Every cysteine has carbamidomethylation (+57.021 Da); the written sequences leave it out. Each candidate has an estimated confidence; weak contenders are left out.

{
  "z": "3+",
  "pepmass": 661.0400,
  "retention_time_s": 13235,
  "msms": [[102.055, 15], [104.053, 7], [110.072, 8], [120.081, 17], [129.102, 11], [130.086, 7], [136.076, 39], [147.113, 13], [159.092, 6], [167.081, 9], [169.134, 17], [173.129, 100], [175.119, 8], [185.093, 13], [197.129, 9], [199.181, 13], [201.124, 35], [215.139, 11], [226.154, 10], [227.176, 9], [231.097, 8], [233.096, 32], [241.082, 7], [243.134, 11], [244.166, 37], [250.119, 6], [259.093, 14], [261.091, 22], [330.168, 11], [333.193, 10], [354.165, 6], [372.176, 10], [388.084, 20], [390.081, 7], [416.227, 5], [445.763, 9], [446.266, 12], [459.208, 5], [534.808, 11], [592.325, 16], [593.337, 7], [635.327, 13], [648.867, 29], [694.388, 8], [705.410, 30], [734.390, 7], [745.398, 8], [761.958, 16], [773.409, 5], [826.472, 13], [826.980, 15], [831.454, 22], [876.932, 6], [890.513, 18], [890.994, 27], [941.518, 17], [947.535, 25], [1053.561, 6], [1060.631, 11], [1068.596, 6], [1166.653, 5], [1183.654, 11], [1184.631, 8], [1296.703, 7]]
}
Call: SLEELLLDANQLRELPK
Estimated confidence: 99%
Theoretical neutral mass: 1980.0892 Da; Precursor error: +4.5 ppm; Share of listed intensity explained: 56%; Cleavages seen: 10 of 16; Protein match: Protein scribble homolog (SCRIB, Q14160); Protein's organism: Homo sapiens
Peak labels:
m/z 147.113: y1
m/z 244.166: y2
m/z 534.808: y9²⁺
m/z 1183.654: y10
m/z 592.325: y10²⁺
m/z 648.867: y11²⁺
m/z 705.410: y12²⁺
m/z 761.958: y13²⁺
m/z 826.472: y14²⁺
m/z 890.994: y15²⁺
m/z 947.535: y16²⁺
m/z 201.124: b2
m/z 330.168: b3
m/z 459.208: b4
m/z 129.102: y1-H2O
m/z 130.086: y1-NH3
m/z 226.154: y2-H2O
m/z 173.129: a2
m/z 199.181: int LL-CO
m/z 215.139: int LE-CO
m/z 227.176: int LL
m/z 231.097: int EE-CO
m/z 241.082: int EE-H2O
m/z 243.134: int LE
m/z 259.093: int EE
m/z 354.165: int LEE-H2O
m/z 372.176: int LEE
m/z 102.055: immonium E
m/z 826.980: y14²⁺ iso1

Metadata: Species of origin: Homo sapiens. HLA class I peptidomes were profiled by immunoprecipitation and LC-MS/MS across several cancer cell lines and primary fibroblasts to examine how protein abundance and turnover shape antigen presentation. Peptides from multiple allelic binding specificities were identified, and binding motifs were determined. The sample: material: cells; extract: HLA class I bound peptides (immunoprecipitation); fraction: SCX fraction 2. Fragmentation used: HCD.